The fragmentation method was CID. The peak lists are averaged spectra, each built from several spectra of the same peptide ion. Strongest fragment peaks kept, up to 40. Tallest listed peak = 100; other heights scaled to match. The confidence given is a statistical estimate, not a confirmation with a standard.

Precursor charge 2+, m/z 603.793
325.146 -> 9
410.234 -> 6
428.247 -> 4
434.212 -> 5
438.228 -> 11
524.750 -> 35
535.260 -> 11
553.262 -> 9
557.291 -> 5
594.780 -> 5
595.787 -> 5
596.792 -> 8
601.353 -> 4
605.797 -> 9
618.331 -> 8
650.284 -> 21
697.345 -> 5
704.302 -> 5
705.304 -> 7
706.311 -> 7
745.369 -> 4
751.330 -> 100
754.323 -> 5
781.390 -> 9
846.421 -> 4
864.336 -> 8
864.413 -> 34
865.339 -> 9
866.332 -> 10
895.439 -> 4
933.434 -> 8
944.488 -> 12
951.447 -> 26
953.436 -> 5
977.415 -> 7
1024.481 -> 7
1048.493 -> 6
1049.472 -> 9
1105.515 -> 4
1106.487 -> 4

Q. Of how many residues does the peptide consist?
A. Its length is 12 residues.

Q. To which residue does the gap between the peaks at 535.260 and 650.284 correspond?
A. A residue mass of 115.027, that of aspartate (D), matches the observed gap of 115.024.

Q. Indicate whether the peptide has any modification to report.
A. No modifications to list.

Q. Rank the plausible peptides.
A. TGPSITDTAMGR
Estimated confidence: 99%
Alternative assignments: nothing close

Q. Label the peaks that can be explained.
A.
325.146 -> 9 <b4-H2O+>
410.234 -> 6 <unknown>
428.247 -> 4 <unknown>
434.212 -> 5 <y4+>
438.228 -> 11 <b5-H2O+>
524.750 -> 35 <y10++>
535.260 -> 11 <y5+>
553.262 -> 9 <y11++>
557.291 -> 5 <unknown>
594.780 -> 5 <parent-H2O++>
595.787 -> 5 <unknown>
596.792 -> 8 <unknown>
601.353 -> 4 <unknown>
605.797 -> 9 <unknown>
618.331 -> 8 <unknown>
650.284 -> 21 <y6+>
697.345 -> 5 <unknown>
704.302 -> 5 <unknown>
705.304 -> 7 <unknown>
706.311 -> 7 <unknown>
745.369 -> 4 <unknown>
751.330 -> 100 <y7+>
754.323 -> 5 <unknown>
781.390 -> 9 <unknown>
846.421 -> 4 <unknown>
864.336 -> 8 <unknown>
864.413 -> 34 <y8+>
865.339 -> 9 <unknown>
866.332 -> 10 <unknown>
895.439 -> 4 <unknown>
933.434 -> 8 <y9-H2O+>
944.488 -> 12 <unknown>
951.447 -> 26 <y9+>
953.436 -> 5 <unknown>
977.415 -> 7 <unknown>
1024.481 -> 7 <unknown>
1048.493 -> 6 <y10+>
1049.472 -> 9 <unknown>
1105.515 -> 4 <y11+>
1106.487 -> 4 <unknown>

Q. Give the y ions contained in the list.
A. y4, y5, y6, y7, y8, y9, y10 and y11.

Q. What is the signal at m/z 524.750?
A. For m/z 524.750, the assignment is y10++: the last 10 residues (PSITDTAMGR), charge 2+.